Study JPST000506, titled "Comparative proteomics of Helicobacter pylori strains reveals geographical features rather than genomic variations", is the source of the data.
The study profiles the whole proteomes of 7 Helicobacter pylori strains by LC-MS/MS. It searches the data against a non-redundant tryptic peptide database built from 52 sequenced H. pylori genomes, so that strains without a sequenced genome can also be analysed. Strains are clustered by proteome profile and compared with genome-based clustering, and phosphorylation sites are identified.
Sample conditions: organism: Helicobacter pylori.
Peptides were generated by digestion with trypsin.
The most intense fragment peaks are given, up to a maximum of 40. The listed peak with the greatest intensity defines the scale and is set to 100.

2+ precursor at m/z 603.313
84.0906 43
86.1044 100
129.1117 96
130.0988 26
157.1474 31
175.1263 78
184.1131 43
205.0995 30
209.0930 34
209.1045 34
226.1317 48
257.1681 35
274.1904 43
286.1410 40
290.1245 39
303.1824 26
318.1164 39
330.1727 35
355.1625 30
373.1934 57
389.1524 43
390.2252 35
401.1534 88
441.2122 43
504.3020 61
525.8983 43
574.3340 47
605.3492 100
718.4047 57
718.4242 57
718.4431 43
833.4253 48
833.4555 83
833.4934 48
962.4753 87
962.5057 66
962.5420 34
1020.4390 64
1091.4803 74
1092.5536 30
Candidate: DKEDITMVVR
Match confidence: very strong, 98%
PTMs: none; Elemental formula: C50H88N14O18S; Calculated mass: 1204.6122 Da; Intensity explained: 24%; Neutral mass: 1204.611 Da; Order not fixed by the main ion series: D1-K2, M7-V8, V9-R10
Matched peaks: 274.1904 = y2 | 504.3020 = y4 | 605.3492 = y5 | 303.1824 = y5(2+) | 718.4242 = y6 | 833.4555 = y7 | 962.5057 = y8 | 257.1681 = y2-NH3 | 355.1625 = b3-H2O